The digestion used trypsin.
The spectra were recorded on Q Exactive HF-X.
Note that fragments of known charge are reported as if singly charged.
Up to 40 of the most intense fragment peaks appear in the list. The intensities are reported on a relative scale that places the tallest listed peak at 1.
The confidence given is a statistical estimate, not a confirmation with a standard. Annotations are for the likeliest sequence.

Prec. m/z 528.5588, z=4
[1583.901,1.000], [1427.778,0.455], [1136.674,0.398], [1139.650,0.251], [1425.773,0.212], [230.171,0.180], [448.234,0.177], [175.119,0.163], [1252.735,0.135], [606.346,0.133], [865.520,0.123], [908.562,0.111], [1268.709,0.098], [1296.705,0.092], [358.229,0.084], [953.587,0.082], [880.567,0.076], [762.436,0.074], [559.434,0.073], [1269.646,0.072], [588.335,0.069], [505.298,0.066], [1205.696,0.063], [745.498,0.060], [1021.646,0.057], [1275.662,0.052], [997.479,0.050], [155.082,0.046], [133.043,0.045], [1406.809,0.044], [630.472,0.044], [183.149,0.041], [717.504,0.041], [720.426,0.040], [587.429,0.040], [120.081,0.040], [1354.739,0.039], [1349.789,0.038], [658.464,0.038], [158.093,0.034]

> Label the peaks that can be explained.
imm. F: 120.081
y1-NH3: 158.093
y1: 175.119
tag ion: 230.171
b1: 358.229
b2: 505.298
b3-H2O: 588.335
b3: 606.346
b5: 762.436
y7: 953.587
y9: 1139.650
y10: 1252.735
y11: 1349.789
y12: 1406.809

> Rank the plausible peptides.
  [TMT6plex]-QFTVGPLGEGGAHK[TMT6plex]VR	near certain

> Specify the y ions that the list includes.
y1, y7, y9, y10, y11 and y12.

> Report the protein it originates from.
Filamin-A (FLNA, P21333), residues 2227 to 2242; number of other genes with the same peptide: 2.